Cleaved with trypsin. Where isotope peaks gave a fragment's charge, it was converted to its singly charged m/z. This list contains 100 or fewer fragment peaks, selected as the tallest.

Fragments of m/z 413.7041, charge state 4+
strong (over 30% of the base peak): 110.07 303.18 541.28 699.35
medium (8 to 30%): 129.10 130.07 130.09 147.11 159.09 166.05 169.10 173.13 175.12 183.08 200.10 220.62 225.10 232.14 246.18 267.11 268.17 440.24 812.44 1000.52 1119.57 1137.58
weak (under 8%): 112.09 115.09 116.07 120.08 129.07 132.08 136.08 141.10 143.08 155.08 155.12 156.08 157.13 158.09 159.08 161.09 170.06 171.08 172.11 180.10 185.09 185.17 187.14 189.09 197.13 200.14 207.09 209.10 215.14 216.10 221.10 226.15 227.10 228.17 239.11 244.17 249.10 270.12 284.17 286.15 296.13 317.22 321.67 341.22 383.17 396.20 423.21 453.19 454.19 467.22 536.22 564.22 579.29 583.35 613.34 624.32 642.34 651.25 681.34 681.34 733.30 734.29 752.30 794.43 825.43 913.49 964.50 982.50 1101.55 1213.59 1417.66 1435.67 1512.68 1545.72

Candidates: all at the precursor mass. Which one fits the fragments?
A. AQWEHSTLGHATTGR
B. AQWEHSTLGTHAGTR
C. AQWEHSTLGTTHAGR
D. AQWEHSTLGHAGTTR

Which one? C, AQWEHSTLGTTHAGR.

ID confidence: 99%
Annotated peaks: 110.07 Imm-H, 112.09 Imm-R-NH3, 129.07 internal AG, 158.09 y1-NH3, 159.08 internal GT, 159.09 Imm-W, 161.09 internal ST-CO, 171.08 internal ST-H2O, 172.11 a2, 175.12 y1, 183.08 b2-NH3, 187.14 internal TL-CO, 189.09 internal ST, 197.13 internal TL-H2O, 200.10 b2, 207.09 internal HS-H2O, 209.10 internal HA, 215.14 internal TL, 220.62 y4(2+), 221.10 internal TH-H2O, 225.10 internal HS, 232.14 y2, 239.11 internal TH, 249.10 internal EH-H2O, 267.11 internal EH, 286.15 y3-NH3, 303.18 y3, 321.67 y6(2+), 423.21 y4-NH3, 440.24 y4, 453.19 internal WEH, 541.28 y5, 624.32 y6-H2O, 642.34 y6, 681.34 y7-H2O, 699.35 y7, 794.43 y8-H2O, 812.44 y8, 913.49 y9, 982.50 y10-H2O, 1000.52 y10, 1119.57 y11-H2O, 1137.58 y11, 1435.67 y13-NH3